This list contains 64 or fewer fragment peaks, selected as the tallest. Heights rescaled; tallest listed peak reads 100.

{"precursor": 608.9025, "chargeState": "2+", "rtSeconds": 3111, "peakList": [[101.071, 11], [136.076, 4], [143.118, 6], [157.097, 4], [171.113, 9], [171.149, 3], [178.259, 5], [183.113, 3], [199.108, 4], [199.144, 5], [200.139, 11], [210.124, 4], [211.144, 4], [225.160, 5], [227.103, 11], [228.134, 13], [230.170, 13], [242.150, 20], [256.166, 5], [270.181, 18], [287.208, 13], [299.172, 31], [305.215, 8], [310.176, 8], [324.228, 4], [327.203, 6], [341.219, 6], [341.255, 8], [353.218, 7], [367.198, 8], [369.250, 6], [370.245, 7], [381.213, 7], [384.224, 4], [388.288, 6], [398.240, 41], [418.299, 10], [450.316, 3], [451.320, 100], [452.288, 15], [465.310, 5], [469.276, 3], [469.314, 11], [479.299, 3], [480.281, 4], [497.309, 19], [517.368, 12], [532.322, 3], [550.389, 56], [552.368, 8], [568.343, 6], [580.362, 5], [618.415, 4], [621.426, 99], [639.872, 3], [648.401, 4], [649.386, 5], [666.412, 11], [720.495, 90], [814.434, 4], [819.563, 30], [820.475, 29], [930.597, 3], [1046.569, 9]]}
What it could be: {"VGLQVVAVK[TMTpro]": "99%"}
Modifications: a TMTpro tag on K9 | Intensity explained: 71% | Residues the ladder does not order: V1-G2
Fragment ions:
451.320	y1
550.389	y2
621.426	y3
720.495	y4
819.563	y5
157.097	b2
270.181	b3
398.240	b4
497.309	b5
930.597	y6-NH3
381.213	b4-NH3
479.299	b5-H2O
480.281	b5-NH3
370.245	a4
469.314	a5
143.118	int. GL-CO
171.113	int. GL
171.149	int. VV-CO
199.144	int. VV
200.139	int. QV-CO
228.134	int. QV
242.150	int. LQ
299.172	int. GLQ
327.203	int. QVV
341.219	int. LQV
369.250	int. VVAV
101.071	Q immonium
305.215	intact tag

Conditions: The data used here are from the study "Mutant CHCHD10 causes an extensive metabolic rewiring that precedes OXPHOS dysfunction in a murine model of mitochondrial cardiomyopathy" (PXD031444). Origin (species): Mus musculus. Sample details: material: heart. Digestion was done with trypsin. Fragment spectra were generated by HCD and measured on Orbitrap Fusion Lumos.